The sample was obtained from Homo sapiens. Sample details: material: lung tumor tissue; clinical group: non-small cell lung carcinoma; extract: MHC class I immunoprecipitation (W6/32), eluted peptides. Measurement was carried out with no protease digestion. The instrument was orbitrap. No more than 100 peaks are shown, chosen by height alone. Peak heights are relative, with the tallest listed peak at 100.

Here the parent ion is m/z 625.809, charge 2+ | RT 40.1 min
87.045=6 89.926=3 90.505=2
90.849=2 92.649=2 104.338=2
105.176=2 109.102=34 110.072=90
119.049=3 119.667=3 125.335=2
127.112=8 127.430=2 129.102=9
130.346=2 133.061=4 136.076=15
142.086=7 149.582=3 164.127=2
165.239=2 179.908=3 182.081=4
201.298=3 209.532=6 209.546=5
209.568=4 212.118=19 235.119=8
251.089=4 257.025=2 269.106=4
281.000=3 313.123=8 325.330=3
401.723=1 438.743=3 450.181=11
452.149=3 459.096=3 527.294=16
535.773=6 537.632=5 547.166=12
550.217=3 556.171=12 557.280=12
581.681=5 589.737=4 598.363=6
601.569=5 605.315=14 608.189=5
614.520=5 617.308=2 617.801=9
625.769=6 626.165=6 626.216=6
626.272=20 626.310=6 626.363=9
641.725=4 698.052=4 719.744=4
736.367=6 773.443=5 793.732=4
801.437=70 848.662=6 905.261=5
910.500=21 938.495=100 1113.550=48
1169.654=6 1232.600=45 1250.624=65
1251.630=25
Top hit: HPVRDPVHMY
Conf.: 0.99
Alternative assignments: nothing close
Molecular formula: C56H83N17O14S | Explained intensity: 46% | Bond coverage: 6 of 9 | Source protein: Chondroitin sulfate synthase 2 (CHPF, Q8IZ52) | Location: 325-334 | Species: Homo sapiens | Order taken from the database: V3-D5, P6-V7
Matched peaks: 110.072 imm H, 136.076 imm Y, 182.081 y1, 235.119 b2, 269.106 internal HM, 313.123 y2, 450.181 y3, 557.280 y9^2+, 605.315 b5, 773.443 a7, 801.437 b7, 910.500 a8, 938.495 b8, 1113.550 y9